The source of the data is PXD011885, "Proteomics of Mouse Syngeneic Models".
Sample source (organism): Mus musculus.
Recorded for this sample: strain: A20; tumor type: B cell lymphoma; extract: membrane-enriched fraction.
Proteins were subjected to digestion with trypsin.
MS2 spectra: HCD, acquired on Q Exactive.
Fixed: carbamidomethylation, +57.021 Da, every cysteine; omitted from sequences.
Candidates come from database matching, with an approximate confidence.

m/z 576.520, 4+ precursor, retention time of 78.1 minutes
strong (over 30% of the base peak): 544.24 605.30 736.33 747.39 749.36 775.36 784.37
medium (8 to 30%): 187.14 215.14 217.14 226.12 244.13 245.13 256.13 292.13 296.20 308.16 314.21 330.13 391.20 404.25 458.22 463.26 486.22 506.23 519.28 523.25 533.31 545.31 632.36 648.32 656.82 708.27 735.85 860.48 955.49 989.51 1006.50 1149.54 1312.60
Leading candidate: FKDDVMPGTYCEIDLDKEK
Chance of being right: 0.99
Other contenders: nothing close
Modified residues: only the fixed ones; Elemental formula: C100H155N23O35S2; Intensity explained: 62%; Backbone bonds with an ion: 13 of 18; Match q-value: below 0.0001; Protein match: Transmembrane 9 superfamily member 3 (Tm9sf3, Q9ET30); Neutral mass: 2302.051 Da; Order taken from the database: F1-D3, G8-T9, K17-K19
Explained peaks:
  244.13 int. KD
  256.13 int. PGT
  330.13 int. DDV
  391.20 b3
  404.25 y3
  458.22 int. KDDV
  506.23 b4
  519.28 y4
  523.25 y13+++
  605.30 b5
  632.36 y5
  656.82 y10++
  708.27 int. PGTYCE
  735.85 y12++
  736.33 b6
  747.39 y6
  775.36 y13-H2O++
  784.37 y13++
  860.48 y7
  989.51 y8
  1149.54 y9
  1312.60 y10